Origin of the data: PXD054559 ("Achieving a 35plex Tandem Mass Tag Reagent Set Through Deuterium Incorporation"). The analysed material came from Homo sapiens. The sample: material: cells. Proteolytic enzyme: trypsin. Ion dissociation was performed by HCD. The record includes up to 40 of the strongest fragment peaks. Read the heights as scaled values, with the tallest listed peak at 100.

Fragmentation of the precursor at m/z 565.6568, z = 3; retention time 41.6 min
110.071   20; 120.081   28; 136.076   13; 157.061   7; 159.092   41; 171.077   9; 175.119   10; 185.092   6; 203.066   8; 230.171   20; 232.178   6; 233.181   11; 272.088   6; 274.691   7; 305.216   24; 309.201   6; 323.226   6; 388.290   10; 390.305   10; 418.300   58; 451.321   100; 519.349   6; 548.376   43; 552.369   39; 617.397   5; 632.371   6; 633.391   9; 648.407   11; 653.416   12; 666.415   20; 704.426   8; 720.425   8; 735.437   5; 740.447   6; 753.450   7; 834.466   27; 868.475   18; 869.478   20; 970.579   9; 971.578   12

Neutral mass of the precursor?
1693.949 Da, obtained as 3 × (m/z − 1.00728).

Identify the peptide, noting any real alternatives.
(tmtpro)-LFTSDSSTTK(tmtpro) (very strong, 99%)

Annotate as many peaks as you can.
451.321 (y(1)) | 418.300 (b(1)) | 552.369 (y(2)) | 120.081 (imm F) | 305.216 (cleaved tag) | 666.415 (b(3)) | 868.475 (b(5)) | 653.416 (y(3)) | 648.407 (b(3)-H2O) | 390.305 (a(1)) | 203.066 (int(SD)) | 753.450 (b(4)) | 740.447 (y(4)) | 735.437 (b(4)-H2O)

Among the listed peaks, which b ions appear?
b1, b3, b4 and b5.

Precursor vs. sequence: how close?
Error in ppm: +6.0 (calculated m/z 565.6534).

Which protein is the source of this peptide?
Cell division cycle protein 27 homolog (CDC27, P30260), residues 381 to 390.